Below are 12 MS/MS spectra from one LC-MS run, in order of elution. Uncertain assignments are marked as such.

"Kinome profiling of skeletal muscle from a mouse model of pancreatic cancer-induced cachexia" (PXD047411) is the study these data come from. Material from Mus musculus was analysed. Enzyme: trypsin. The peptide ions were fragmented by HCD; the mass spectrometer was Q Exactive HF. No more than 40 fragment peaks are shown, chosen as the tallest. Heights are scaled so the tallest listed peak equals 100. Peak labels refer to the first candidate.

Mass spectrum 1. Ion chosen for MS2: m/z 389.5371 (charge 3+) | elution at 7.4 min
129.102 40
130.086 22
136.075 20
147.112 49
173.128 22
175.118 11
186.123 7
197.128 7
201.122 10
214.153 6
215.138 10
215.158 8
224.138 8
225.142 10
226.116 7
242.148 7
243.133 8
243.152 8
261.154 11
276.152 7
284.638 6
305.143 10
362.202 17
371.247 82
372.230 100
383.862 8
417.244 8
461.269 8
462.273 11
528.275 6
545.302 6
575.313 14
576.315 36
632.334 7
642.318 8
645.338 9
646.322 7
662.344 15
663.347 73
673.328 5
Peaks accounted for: 147.112 is y1; 261.154 is y2; 129.102 is b2++; 130.086 is y1-NH3; 646.322 is b5-H2O; 383.862 is precursor-NH3+++; 136.075 is Y immonium
Suggested sequence: KKYEDEINK
Posterior probability: 25%
Probable second peptide in the scan: LSNVGGTK (2+), giving 201.122 is b2; 362.202 is y4; 461.269 is y5; 528.275 is b6; 575.313 is y6; 662.344 is y7

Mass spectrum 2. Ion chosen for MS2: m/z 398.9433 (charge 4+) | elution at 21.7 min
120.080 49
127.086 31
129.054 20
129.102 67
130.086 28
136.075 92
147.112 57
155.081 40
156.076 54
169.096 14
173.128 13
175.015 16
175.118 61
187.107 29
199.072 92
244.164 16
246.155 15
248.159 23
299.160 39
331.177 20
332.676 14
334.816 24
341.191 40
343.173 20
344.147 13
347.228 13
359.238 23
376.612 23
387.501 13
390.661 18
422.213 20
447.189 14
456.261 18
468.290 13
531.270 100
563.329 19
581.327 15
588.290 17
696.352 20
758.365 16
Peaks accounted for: 175.118 is y1; 246.155 is y2; 359.238 is y3; 563.329 is y5; 447.189 is b7++; 344.147 is b8+++; 120.080 is F immonium
Suggested sequence: HEERPDEHGFIAR
Posterior probability: 90%

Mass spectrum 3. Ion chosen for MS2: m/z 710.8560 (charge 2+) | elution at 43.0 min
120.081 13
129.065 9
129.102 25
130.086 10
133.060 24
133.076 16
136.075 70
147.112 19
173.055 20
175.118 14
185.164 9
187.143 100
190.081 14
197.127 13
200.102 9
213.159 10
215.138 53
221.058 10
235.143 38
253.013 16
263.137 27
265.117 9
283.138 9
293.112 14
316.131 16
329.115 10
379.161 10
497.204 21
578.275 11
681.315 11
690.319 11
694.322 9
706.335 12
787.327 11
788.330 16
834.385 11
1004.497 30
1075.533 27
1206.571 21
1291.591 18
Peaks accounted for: 147.112 is y1; 578.275 is y5; 706.335 is y6; 834.385 is y7; 1004.497 is y9; 1075.533 is y10; 1206.571 is y11; 215.138 is b2; 129.102 is y1-H2O; 130.086 is y1-NH3; 197.127 is b2-H2O; 187.143 is a2
Suggested sequence: TIMAGLQQTNSEK
Posterior probability: 99%

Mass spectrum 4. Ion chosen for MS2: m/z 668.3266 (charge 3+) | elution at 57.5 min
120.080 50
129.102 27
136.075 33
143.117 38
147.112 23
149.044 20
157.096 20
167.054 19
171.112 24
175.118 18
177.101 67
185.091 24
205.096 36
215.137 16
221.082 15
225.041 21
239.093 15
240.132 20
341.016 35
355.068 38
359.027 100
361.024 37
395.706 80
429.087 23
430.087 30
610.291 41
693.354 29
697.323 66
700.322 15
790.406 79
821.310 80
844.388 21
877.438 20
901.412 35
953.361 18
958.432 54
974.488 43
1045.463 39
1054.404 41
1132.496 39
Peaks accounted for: 147.112 is y1; 693.354 is y6; 790.406 is y7; 395.706 is y7++; 877.438 is y8; 974.488 is y9; 700.322 is b8; 129.102 is y1-H2O; 240.132 is b3-H2O; 136.075 is Y immonium
Suggested sequence: VSAENAAGLSEPSPPSAYQK
Posterior probability: 90%

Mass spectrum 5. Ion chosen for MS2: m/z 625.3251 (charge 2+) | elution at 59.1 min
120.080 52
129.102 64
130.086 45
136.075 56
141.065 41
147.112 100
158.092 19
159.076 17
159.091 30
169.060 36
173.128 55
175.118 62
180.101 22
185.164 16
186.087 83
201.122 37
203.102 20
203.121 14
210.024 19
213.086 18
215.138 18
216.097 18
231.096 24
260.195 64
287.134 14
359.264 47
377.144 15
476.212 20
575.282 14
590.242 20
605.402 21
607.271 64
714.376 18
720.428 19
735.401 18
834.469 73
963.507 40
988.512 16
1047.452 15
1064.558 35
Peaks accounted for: 147.112 is y1; 260.195 is y2; 359.264 is y3; 605.402 is y5; 720.428 is y6; 834.469 is y7; 963.507 is y8; 216.097 is b2; 287.134 is b3; 129.102 is y1-H2O; 130.086 is y1-NH3; 377.144 is NDF internal; 476.212 is NDFV internal; 120.080 is F immonium
Suggested sequence: TNAENDFVVLK
Posterior probability: 99%

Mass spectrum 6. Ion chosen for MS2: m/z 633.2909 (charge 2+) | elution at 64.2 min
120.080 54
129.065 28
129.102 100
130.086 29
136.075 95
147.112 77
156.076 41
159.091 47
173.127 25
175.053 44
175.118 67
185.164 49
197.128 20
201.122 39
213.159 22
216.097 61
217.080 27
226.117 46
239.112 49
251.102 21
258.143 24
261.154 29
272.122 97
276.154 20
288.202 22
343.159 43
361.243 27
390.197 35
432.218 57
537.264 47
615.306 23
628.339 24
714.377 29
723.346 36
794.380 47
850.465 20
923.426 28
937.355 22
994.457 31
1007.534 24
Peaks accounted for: 147.112 is y1; 276.154 is y2; 390.197 is y3; 537.264 is y4; 723.346 is y5; 794.380 is y6; 923.426 is y7; 994.457 is y8; 129.102 is y1-H2O; 130.086 is y1-NH3; 258.143 is y2-H2O; 272.122 is AEA internal; 120.080 is F immonium; 159.091 is W immonium
Suggested sequence: RDAEAWFNEK
Posterior probability: 90%

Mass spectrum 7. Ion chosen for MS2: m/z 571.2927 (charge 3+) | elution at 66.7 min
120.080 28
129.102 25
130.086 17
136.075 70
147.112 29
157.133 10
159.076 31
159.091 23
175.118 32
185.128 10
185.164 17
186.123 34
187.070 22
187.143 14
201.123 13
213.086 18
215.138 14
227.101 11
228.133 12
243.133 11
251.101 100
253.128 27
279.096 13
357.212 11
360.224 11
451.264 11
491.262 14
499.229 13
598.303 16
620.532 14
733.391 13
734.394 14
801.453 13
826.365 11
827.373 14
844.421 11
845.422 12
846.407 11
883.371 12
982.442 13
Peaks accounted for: 147.112 is y1; 801.453 is y7; 215.138 is b2; 451.264 is b4; 598.303 is b5; 129.102 is y1-H2O; 130.086 is y1-NH3; 201.123 is y2-NH3; 187.143 is a2
Suggested sequence: TIHVM[Oxidation]PDTPEIMLAK
Posterior probability: 90%

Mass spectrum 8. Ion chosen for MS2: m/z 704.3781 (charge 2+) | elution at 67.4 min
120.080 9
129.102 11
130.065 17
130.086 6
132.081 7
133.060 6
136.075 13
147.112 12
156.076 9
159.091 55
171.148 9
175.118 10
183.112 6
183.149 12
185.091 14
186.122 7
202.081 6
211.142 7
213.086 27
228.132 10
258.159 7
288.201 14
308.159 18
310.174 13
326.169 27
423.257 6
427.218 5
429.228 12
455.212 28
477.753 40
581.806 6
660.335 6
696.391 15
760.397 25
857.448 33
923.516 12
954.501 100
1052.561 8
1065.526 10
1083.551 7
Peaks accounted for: 147.112 is y1; 310.174 is y2; 423.257 is y3; 696.391 is y6; 923.516 is y8; 1052.561 is y9; 228.132 is b2; 129.102 is y1-H2O; 130.086 is y1-NH3; 581.806 is y10-H2O++; 136.075 is Y immonium
Suggested sequence: LNQENLSSVLYK
Posterior probability: 99%
Probable second peptide in the scan: DPIEPPGPPTNFK (2+), giving 213.086 is b2; 326.169 is b3; 455.212 is b4; 760.397 is y7; 857.448 is y8; 954.501 is y9

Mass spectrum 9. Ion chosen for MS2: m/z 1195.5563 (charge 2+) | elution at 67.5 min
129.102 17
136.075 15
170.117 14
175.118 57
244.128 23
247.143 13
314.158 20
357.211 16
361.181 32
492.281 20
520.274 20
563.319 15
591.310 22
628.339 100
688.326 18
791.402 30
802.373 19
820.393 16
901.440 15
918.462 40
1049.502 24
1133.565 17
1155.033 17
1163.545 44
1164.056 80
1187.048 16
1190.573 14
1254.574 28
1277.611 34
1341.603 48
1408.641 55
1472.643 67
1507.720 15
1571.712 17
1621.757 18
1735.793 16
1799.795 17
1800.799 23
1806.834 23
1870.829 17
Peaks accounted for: 175.118 is y1; 361.181 is y3; 628.339 is y6; 791.402 is y7; 1254.574 is y12; 1341.603 is y13; 1472.643 is y14; 1571.712 is y15; 1799.795 is y17; 1870.829 is y18; 244.128 is b2; 357.211 is b3; 520.274 is b4; 591.310 is b5; 918.462 is b8; 1049.502 is b9; 1190.573 is y12-CH4SO; 1277.611 is y13-CH4SO; 1408.641 is y14-CH4SO; 1507.720 is y15-CH4SO; 1621.757 is y16-CH4SO; 1735.793 is y17-CH4SO; 1806.834 is y18-CH4SO; 688.326 is b6-NH3; 802.373 is b7-NH3; 901.440 is b8-NH3; 492.281 is a4; 563.319 is a5; 1187.048 is precursor-NH3++; 136.075 is Y immonium; 1800.799 is y17 iso1
Suggested sequence: KDLYANNVMSGGTTM[Oxidation]YPGIADR
Posterior probability: 99%

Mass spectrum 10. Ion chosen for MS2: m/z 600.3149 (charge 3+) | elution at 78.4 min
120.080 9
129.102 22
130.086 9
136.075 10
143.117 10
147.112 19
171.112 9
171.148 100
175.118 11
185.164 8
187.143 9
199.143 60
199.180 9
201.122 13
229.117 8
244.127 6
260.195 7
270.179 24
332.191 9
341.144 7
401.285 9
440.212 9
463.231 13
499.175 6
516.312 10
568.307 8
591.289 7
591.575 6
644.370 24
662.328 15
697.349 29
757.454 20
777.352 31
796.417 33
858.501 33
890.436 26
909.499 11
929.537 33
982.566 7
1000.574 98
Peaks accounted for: 147.112 is y1; 332.191 is y3; 463.231 is y4; 591.289 is y5; 662.328 is y6; 777.352 is y7; 890.436 is y8; 229.117 is b2; 697.349 is b6; 796.417 is b7; 909.499 is b8; 129.102 is y1-H2O; 130.086 is y1-NH3; 201.122 is a2; 341.144 is PEN internal; 440.212 is PENV internal
Suggested sequence: DLKPENVLLDAQMNAK
Posterior probability: 99%

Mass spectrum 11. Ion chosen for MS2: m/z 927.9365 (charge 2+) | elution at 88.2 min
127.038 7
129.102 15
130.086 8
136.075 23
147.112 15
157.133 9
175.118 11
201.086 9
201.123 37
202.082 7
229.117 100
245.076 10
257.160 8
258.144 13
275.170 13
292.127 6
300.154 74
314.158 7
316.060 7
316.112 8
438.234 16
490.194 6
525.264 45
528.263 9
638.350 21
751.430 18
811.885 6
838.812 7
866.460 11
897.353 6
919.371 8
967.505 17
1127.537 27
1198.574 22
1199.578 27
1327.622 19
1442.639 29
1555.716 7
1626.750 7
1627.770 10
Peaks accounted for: 147.112 is y1; 275.170 is y2; 438.234 is y3; 525.264 is y4; 638.350 is y5; 751.430 is y6; 866.460 is y7; 967.505 is y8; 1127.537 is y9; 1198.574 is y10; 1327.622 is y11; 1442.639 is y12; 1555.716 is y13; 1626.750 is y14; 229.117 is b2; 300.154 is b3; 528.263 is b5; 129.102 is y1-H2O; 130.086 is y1-NH3; 257.160 is y2-H2O; 258.144 is y2-NH3; 201.123 is a2; 201.086 is EA internal; 245.076 is DE internal; 292.127 is YQ internal; 316.112 is DEA internal; 490.194 is C[Carbamidomethyl]TDL internal; 136.075 is Y immonium; 1199.578 is y10 iso1
Suggested sequence: VEALDEAC[Carbamidomethyl]TDLLSYQK
Posterior probability: 99%

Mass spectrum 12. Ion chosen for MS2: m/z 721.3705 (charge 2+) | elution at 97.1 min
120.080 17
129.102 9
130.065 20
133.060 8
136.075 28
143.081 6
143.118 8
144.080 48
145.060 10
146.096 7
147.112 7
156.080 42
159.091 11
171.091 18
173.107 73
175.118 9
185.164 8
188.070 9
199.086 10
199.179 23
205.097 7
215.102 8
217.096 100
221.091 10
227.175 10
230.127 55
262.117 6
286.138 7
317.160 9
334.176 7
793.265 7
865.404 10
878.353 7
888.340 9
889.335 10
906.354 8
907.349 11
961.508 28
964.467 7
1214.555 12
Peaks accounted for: 175.118 is y1; 961.508 is y8; 221.091 is b2; 334.176 is b3; 120.080 is F immonium; 136.075 is Y immonium
Suggested sequence: YGLFPANYVELR
Posterior probability: 50%
Alternatives: LLSYVDDEAFIR selected as M+1 (20%)
The fragments do not clearly separate these candidates.